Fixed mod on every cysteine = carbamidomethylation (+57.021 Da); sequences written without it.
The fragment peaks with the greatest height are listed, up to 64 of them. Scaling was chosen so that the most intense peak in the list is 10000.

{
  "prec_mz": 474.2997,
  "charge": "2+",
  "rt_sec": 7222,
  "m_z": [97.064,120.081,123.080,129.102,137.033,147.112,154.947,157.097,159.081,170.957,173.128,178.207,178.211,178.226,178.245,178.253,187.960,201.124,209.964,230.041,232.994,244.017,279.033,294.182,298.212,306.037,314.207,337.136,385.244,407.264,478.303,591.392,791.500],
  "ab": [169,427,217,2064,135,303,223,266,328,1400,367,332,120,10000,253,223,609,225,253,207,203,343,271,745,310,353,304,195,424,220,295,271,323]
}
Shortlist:
1) GVSLLALFK (confidence 95%)
Modified residues: none
Formula: C46H78N10O11
Specificity: one end was not made by the enzyme
Order not fixed by the main ion series: G1-V2, S3-L4
Peak labels:
ion	m/z
a2	129.102
y2	294.182
immonium F	120.081
internal SLLA	385.244
y7	791.500
internal LLA	298.212
internal SLL	314.207
y1	147.112
y4	478.303
y5	591.392
b2	157.097
y3	407.264

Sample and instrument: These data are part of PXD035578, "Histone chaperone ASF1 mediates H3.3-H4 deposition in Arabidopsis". The sample under study is from Arabidopsis thaliana. Recorded for this sample: strain: Col-0; method: IP-MS, 140 min gradient, Orbitrap. Digestion protease: trypsin. Ion dissociation was performed by HCD.